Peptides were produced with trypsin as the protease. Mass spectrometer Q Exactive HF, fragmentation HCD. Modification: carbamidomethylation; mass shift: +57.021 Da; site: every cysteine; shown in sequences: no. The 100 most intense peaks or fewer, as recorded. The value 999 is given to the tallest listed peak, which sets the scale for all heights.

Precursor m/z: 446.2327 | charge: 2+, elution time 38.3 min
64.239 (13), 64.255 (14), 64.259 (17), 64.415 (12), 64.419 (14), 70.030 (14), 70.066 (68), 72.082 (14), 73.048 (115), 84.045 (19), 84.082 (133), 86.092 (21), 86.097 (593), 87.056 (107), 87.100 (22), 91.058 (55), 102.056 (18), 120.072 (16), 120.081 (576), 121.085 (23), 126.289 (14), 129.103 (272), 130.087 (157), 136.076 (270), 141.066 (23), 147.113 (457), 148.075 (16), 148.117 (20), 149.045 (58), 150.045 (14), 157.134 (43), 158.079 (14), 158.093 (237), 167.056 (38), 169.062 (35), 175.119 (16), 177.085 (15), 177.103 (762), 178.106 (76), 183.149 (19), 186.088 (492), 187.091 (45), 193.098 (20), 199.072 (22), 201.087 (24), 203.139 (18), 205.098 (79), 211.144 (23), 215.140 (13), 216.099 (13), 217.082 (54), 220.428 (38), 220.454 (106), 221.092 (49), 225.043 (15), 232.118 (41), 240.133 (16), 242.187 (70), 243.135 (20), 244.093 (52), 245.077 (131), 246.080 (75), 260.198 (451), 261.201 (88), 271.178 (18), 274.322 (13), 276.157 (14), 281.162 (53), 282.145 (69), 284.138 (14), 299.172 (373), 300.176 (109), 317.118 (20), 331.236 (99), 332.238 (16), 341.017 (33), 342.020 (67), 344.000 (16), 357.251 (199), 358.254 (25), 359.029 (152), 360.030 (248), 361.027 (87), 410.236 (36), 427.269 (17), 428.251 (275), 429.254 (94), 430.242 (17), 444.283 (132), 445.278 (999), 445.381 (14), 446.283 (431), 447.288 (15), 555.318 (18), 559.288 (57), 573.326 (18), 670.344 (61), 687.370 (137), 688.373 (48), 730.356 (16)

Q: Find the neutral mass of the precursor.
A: 890.451 Da, obtained as 2 × (m/z − 1.00728).

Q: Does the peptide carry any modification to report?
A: Modifications to report: none.

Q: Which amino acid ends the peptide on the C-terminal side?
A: Lysine (K).

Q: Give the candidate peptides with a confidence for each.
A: GFNESPLK
Confidence: secure

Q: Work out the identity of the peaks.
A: a2 = 177.103, immonium L/I = 86.097, immonium F = 120.081, y1 = 147.113, y2 = 260.198, y1-H2O = 129.103, y3 = 357.251, y1-NH3 = 130.087, y6 = 687.370, immonium K-NH3 = 84.082, y4 = 444.283, immonium N = 87.056, y2 M+1 = 261.201, b2 = 205.098, a2 M+1 = 178.106, y2-H2O = 242.187, immonium P = 70.066, y6-NH3 = 670.344, ES internal = 217.082, NE internal = 244.093, y6 M+1 = 688.373, y3 M+1 = 358.254, PL internal = 211.144, immonium F M+1 = 121.085, ES-H2O internal = 199.072, immonium L/I M+1 = 87.100, y1 M+1 = 148.117, PL-CO internal = 183.149, immonium E-H2O = 84.045, y5 = 573.326, immonium E = 102.056, y5-H2O = 555.318, NE-CO internal = 216.099

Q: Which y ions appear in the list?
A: y1, y2, y3, y4, y5 and y6.

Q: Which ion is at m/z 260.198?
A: What appears at m/z 260.198 is y2, namely the last 2 residues (LK), charge 1+.